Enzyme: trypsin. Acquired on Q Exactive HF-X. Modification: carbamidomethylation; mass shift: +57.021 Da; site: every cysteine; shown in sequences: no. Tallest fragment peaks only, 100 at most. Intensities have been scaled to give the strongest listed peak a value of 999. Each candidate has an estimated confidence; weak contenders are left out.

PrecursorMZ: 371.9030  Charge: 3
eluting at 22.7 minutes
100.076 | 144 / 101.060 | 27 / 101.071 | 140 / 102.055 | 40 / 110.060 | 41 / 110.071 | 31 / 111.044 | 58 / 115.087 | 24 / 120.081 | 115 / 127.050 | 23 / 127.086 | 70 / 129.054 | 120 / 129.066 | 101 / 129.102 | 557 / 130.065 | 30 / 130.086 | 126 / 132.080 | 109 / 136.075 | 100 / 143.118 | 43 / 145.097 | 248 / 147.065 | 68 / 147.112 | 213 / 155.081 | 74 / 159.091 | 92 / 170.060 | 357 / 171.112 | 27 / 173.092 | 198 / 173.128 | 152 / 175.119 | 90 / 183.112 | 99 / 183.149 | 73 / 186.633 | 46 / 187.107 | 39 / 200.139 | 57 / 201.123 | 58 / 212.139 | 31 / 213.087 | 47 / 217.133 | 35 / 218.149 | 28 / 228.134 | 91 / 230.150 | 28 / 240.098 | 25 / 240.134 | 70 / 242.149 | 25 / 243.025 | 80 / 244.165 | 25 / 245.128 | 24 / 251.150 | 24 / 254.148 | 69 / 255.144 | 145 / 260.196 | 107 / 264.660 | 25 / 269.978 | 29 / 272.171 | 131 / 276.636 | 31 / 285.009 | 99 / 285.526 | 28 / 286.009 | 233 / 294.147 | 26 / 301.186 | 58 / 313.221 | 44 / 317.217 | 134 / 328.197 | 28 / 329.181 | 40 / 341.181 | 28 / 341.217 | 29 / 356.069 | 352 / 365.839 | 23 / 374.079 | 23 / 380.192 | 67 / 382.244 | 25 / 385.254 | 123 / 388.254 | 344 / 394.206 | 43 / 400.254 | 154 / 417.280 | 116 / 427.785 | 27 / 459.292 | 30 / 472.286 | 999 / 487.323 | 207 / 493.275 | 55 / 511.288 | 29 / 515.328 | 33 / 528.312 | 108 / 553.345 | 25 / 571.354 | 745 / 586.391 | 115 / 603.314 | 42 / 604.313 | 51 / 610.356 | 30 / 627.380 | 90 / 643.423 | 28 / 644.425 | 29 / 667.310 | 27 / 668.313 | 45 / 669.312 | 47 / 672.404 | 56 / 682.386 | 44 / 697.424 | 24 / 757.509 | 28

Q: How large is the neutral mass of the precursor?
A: 1112.687 Da, the result of (m/z minus 1.00728) times 3.

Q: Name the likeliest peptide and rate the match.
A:
1. KATVQVVAGLK - 99%

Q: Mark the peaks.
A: {"immonium Q": 101.071, "y1-H2O+": 129.102, "y1-NH3+": 130.086, "y1+": 147.112, "b2-NH3+": 183.112, "b2+": 200.139, "int VAG": 228.134, "int AGL": 242.149, "y5++": 244.165, "y2+": 260.196, "b5++": 264.660, "b3+": 301.186, "y3+": 317.217, "int TVQ": 329.181, "int VAGL": 341.217, "b4-H2O+": 382.244, "y4+": 388.254, "b4+": 400.254, "y5+": 487.323, "b5-NH3+": 511.288, "b5+": 528.312, "y6+": 586.391, "b6-NH3+": 610.356, "b6+": 627.380, "y7-NH3+": 697.424}

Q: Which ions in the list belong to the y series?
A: y1, y2, y3, y4, y5 and y6.

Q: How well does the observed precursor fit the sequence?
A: The error is -4.1 ppm relative to the theoretical m/z of 371.9045.

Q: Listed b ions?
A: b2, b3, b4, b5 and b6.

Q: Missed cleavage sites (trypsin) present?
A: Cleavage was missed after K1, for a total of 1.